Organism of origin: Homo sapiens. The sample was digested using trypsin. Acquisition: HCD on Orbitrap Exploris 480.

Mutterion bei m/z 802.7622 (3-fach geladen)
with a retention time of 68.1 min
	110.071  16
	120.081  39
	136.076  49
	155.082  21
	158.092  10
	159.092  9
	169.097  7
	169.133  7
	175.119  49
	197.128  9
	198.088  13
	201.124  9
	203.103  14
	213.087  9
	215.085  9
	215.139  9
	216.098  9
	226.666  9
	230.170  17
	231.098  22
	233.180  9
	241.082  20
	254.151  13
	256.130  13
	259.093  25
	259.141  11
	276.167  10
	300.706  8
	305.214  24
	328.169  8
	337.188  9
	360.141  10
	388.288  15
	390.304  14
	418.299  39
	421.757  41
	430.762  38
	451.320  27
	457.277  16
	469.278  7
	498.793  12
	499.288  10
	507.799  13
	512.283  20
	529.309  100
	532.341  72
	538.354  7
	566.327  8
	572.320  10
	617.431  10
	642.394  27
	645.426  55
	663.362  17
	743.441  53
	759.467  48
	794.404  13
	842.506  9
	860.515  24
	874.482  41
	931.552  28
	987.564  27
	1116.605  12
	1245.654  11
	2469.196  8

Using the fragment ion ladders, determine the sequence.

A precursor at m/z 802.7622 with charge 3+ means a neutral mass of 2405.265 Da.

y ladder, starting at 19.018 for water plus a proton, read from the C-terminus:
y1 175.119: +156.101 = R
y2 276.167: +101.048 = T
y 529.309: +253.142 = a gap (could be P + R, in either order)
y 642.394: +113.085 = L/I
y 743.441: +101.047 = T
y 874.482: +131.041 = M
y 987.564: +113.082 = L/I
y 1116.605: +129.041 = E
y 1245.654: +129.049 = E
From the final y ion to the full peptide (MH+): 1160.62 = an unread stretch

b series (read from the N-terminus; start 1.007, a proton):
b1 418.299: +417.292 = L/I with the terminal +304.21
b2 532.341: +114.042 = N
b3 645.426: +113.085 = L/I
b4 759.467: +114.041 = N
b5 860.515: +101.048 = T
b6 931.552: +71.037 = A

Given the precursor mass, the b ion at 931.552 and the y ion at 1245.654 break bonds that are 230.07 apart: a gap (could be D + D, or E + T, in either order)

Result: (+304.21)-LNLNTA[230.07 Da]EELMTL[253.142 Da]TR, incomplete where a mass is shown. L is written for L/I.

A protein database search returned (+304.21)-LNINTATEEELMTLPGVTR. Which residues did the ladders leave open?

Gap 230.07 -> TE (230.090)
Gap 253.142 -> PGV (253.143)
The peptide's calculated mass is 2405.280 Da.

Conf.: 0.99
Assignments: 175.119 y(1) +R; 276.167 y(2) +T; 529.309 y(5) +PGV; 642.394 y(6) +L; 743.441 y(7) +T; 874.482 y(8) +M; 987.564 y(9) +L; 1116.605 y(10) +E; 1245.654 y(11) +E; 418.299 b(1) +(+304.21)-L; 532.341 b(2) +N; 645.426 b(3) +I; 759.467 b(4) +N; 860.515 b(5) +T; 931.552 b(6) +A; 158.092 y(1)-17; 259.141 y(2)-17; 512.283 y(5)-17; 842.506 b(5)-18; 390.304 a(1); 617.431 a(3); 155.082 int. PG; 197.128 int. TL-18; 198.088 int. NT-18; 201.124 int. VT; 203.103 int. TE-28; 213.087 int. TE-18; 215.139 int. TL; 216.098 int. NT; 231.098 int. TE; 241.082 int. EE-18; 254.151 int. PGV; 259.093 int. EE; 360.141 int. TEE; 305.214 cleaved tag